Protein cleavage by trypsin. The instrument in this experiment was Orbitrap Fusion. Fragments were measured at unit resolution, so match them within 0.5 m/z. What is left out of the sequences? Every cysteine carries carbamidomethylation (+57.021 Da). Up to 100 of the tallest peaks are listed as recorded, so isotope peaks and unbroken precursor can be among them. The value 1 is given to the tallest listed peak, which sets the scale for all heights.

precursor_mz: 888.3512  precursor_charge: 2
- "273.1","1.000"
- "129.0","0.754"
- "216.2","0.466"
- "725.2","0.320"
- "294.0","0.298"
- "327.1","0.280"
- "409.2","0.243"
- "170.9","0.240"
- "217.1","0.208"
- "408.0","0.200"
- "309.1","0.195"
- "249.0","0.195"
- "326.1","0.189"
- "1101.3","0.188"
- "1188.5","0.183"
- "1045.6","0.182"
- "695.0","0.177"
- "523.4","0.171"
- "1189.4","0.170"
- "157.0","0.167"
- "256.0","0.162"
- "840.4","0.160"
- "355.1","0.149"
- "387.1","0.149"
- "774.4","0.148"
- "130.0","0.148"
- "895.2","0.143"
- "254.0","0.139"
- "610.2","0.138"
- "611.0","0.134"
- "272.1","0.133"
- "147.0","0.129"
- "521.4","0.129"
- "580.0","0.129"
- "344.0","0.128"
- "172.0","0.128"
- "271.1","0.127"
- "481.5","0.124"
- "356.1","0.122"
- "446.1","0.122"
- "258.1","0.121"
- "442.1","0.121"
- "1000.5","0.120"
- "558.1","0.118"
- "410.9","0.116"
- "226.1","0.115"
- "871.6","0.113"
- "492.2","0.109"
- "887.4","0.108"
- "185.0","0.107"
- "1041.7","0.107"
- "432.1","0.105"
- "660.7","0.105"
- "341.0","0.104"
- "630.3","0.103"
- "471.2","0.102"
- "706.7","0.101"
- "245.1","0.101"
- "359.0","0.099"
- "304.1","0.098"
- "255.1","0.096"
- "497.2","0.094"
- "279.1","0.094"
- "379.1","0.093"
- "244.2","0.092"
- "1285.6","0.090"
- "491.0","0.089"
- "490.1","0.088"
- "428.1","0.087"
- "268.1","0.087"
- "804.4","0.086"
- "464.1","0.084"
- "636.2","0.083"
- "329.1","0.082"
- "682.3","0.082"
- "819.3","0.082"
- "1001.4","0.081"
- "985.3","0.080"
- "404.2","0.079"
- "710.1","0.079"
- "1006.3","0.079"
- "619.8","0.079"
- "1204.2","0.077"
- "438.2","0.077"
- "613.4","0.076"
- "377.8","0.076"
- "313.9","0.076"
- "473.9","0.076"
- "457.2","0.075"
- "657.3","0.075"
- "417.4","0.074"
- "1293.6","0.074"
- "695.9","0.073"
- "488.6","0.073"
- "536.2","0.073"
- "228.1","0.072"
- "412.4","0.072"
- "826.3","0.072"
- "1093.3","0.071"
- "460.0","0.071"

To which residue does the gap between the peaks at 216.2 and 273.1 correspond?
It works out to 56.9, which fits glycine (G) (residue mass 57.0).

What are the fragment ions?
y1+ +K at 147.0, y2+ +F at 294.0, y3+ +D at 409.2, y4+ +N at 523.4, y5+ +S at 610.2, y6+ +D at 725.2, y7+ +D at 840.4, y8+ +C at 1000.5, y9+ +T at 1101.3, y10+ +S at 1188.5, b2+ +TN at 216.2, b3+ +G at 273.1, y1-H2O+ at 129.0, b3-NH3+ at 256.0, b4-NH3+ at 355.1, b7-H2O+ at 657.3, a3+ at 245.1, y8+ isotope at 1001.4, y10+ isotope at 1189.4

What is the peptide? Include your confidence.
TNGVTDSTCDDSNDFK
Chance of being right: 0.99
Other contenders: none found

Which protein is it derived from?
RCR-type E3 ubiquitin transferase (Mycbp2, A0A8I6A2N3), residues 3134 to 3149.

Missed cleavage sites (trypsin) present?
Missed sites: 0.